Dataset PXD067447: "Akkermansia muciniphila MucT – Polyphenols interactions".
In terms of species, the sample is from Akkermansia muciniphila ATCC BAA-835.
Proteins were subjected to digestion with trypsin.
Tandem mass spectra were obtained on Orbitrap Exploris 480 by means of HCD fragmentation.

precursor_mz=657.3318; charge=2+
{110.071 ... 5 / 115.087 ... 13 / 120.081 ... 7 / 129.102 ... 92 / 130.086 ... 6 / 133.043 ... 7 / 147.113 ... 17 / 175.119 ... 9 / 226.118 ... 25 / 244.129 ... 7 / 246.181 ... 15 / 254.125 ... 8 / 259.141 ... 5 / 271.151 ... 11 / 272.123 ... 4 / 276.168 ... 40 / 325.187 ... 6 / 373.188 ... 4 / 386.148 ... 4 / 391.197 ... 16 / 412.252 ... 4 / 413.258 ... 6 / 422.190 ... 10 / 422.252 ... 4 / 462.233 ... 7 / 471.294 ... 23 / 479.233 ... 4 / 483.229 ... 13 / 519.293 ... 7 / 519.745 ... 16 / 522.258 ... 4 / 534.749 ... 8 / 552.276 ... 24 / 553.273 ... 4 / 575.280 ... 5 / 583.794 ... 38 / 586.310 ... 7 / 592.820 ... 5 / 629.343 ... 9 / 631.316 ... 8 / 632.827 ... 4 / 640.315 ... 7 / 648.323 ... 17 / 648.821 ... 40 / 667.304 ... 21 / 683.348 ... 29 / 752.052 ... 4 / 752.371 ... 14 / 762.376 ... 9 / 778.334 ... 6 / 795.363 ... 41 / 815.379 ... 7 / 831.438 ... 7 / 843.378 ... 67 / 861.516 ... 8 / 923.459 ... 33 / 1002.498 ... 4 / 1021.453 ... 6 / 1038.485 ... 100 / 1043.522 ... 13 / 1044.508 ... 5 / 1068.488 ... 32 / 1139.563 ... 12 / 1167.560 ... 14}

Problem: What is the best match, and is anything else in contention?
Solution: FKDKQDFETR
Match confidence: 0.99

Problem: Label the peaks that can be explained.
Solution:
immonium F	120.081
y1	175.119
internal-KD	244.129
b2-NH3	259.141
b2	276.168
b3-H2O	373.188
b3	391.197
y7²⁺	462.233
b4	519.293
b8²⁺	519.745
y4	552.276
y9-NH3²⁺	575.280
y9²⁺	583.794
b5-H2O	629.343
parent-H2O²⁺	648.323
parent-NH3²⁺	648.821
y5	667.304
b6	762.376
y6-NH3	778.334
y6	795.363
y7	923.459
b8-NH3	1021.453
b8	1038.485

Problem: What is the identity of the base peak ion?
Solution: Identity of m/z 1038.485: b8 - the first 8 residues (FKDKQDFE), charge 1+.